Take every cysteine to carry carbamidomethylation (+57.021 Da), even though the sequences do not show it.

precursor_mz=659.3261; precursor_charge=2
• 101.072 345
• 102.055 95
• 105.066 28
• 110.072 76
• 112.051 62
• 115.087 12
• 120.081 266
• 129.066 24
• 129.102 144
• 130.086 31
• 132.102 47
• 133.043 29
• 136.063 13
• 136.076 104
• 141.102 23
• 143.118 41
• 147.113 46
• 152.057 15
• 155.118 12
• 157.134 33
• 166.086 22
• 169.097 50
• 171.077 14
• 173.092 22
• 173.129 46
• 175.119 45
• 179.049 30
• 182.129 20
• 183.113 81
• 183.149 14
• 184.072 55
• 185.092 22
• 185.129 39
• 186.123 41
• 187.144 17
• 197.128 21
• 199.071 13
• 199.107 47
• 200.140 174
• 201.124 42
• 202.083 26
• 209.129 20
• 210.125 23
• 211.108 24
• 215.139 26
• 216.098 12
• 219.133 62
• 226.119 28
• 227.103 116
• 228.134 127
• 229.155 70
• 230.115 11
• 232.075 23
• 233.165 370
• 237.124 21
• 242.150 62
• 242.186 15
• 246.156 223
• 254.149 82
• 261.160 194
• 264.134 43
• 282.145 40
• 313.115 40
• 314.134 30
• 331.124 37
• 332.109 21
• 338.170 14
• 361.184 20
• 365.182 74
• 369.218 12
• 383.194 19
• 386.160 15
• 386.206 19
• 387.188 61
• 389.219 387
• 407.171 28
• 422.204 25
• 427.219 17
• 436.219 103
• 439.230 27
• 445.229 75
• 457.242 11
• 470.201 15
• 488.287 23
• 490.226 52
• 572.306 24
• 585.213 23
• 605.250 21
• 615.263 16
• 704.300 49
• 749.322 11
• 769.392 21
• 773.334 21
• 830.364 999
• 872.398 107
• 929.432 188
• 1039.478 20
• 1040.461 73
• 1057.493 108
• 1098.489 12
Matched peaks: 175.119 y1, 246.156 y2, 361.184 y3, 490.226 y4, 605.250 y5, 830.364 y7, 929.432 y8, 1057.493 y9, 261.160 b2, 389.219 b3, 488.287 b4, 407.171 y7-NH3(2+), 1039.478 y9-H2O, 1040.461 y9-NH3, 233.165 a2, 197.128 int(VP), 200.140 int(QV-CO), 226.119 int(PQ), 228.134 int(QV), 242.150 int(IQ), 585.213 int(PQDED), 101.072 Q immonium, 102.055 E immonium, 120.081 F immonium
Match: FIQVPQDEDAR, 99%
Monoisotopic mass: 1316.6361 Da | Bonds covered: 8 of 10 | From protein: Staphylococcal nuclease domain-containing protein 1 (Snd1, Q78PY7) | Location: 800-810 | Species: Mus musculus | Precursor neutral mass: 1316.638 Da | Peptide ends: one end was not made by the enzyme | Order not fixed by the main ion series: F1-I2, P5-Q6

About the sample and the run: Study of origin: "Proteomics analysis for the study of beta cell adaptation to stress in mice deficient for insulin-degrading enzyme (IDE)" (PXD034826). The sample material stems from Mus musculus. The sample: strain: NOD; material: pancreatic islets. Protein cleavage by trypsin. Which instrument? timsTOF. Fragments with a clear isotope pattern were recalculated as singly charged ions.